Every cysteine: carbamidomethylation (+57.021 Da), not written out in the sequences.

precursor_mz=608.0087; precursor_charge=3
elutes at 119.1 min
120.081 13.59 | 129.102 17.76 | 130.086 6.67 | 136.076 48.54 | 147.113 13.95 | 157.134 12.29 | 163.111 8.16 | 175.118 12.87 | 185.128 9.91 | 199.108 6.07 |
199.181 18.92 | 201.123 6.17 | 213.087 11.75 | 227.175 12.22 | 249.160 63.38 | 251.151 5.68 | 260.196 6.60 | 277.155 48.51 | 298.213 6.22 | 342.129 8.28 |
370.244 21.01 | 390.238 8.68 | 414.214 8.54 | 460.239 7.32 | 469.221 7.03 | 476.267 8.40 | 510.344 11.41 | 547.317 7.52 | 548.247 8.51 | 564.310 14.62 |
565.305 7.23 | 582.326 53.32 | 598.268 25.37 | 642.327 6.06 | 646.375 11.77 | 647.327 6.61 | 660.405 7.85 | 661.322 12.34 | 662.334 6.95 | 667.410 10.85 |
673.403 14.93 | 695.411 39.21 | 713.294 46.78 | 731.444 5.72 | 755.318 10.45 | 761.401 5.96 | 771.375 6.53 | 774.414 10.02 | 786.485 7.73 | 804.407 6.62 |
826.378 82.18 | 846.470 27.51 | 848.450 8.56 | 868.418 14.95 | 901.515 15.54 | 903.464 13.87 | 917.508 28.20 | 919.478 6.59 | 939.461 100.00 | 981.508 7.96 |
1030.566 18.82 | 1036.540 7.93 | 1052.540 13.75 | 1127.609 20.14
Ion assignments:
y1 147.113
y2 260.196
y4 510.344
y5 673.403
y6 786.485
y7 901.515
y8 1030.566
y9 1127.609
y9^2 564.310
b4 370.244
b6 582.326
b7 695.411
b10 1036.540
y1-18 129.102
y1-17 130.086
b6-17 565.305
a7 667.410
PED internal 342.129
LYH internal 414.214
immonium Y 136.076
Peptide candidates:
1. KGLAPDLPEDLYHLIK [99%]
Modifications: none
Theoretical neutral mass: 1821.0036 Da
Mass error: +0.3 ppm
Matched intensity: 32%
Cleavages seen: 10 of 15
Protein's organism: Homo sapiens
Neutral mass: 1821.004 Da
Order taken from the database: K1-A4, P5-D6, H13-L14

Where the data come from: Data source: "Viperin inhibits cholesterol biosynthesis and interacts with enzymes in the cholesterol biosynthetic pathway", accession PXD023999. The origin of the sample is Homo sapiens. The study asks how the antiviral protein viperin affects cholesterol biosynthesis and which proteins it binds. FLAG-tagged viperin or empty vector was expressed in HEK293T cells, and anti-FLAG immunoprecipitates were analysed by label-free proteomics in triplicate to define the viperin interactome. The sample: strain: HEK293T; material: cells; genotype: 3x-FLAG-viperin overexpression; treatment: anti-FLAG pull-down; extract: anti-FLAG immunoprecipitation. Protease for the digest: trypsin. Fragmentation by HCD; spectra measured on Orbitrap Fusion.